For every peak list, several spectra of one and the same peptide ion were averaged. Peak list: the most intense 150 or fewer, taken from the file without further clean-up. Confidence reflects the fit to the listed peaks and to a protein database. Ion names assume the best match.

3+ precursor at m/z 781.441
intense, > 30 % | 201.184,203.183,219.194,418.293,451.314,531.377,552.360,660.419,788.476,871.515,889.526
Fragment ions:
451.314 → y1
552.360 → y2
418.293 → b1
531.377 → b2
660.419 → b3
788.476 → b4
889.526 → b5
871.515 → b5-H2O
Sequence: (itraq8)-ILEQTVIEMNSDLTK(itraq8)
Estimated confidence: 0.99
Other possibilities: none
Calculated mass: 2341.3024 Da | Taxon: Arabidopsis thaliana

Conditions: Sample: Arabidopsis thaliana. Fragmentation by HCD.